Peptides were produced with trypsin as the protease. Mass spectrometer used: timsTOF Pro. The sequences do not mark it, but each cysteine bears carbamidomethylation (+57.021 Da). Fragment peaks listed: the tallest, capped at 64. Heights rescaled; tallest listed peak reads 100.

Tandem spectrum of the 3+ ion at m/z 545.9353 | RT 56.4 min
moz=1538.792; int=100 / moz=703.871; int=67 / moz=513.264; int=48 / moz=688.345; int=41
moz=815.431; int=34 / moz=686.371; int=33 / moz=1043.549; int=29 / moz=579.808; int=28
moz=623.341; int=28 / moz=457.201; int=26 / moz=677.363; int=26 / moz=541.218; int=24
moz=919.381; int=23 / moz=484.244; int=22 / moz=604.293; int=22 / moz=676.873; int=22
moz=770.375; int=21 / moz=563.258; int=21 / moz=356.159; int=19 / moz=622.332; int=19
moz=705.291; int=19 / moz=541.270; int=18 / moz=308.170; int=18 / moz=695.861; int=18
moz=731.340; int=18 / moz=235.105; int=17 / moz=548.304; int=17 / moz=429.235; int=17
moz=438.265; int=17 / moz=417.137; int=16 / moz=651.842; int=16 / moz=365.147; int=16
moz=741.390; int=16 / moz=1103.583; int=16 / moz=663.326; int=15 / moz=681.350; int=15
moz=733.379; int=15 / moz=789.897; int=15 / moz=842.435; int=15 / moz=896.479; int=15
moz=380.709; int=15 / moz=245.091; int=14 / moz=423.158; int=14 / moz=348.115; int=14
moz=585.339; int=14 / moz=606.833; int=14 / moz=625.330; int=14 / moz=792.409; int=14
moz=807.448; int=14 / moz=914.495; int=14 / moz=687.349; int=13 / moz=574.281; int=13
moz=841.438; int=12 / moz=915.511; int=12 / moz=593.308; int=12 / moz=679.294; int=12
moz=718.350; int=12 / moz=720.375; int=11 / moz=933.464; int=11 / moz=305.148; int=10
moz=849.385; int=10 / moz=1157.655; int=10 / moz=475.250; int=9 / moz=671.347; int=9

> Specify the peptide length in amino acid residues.
Residues: 14.

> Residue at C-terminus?
Lysine, written K.

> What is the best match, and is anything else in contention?
GGDYSLEVETFYKK (0.99)

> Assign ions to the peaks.
429.235: int(SLEV), 438.265: y3+, 513.264: y8-H2O++, 585.339: y4+, 622.332: y10++, 703.871: y11++, 789.897: y13++, 815.431: y6+, 896.479: y7-H2O+, 914.495: y7+, 1043.549: y8+

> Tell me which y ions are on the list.
y3, y4, y6, y7, y8, y10, y11 and y13.

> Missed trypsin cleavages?
1 altogether: after K13.

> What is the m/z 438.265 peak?
m/z 438.265: y3+, the last 3 residues (YKK), charge 1+.

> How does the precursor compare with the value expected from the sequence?
The theoretical value, m/z 545.9349, yields a relative error of +0.8 ppm.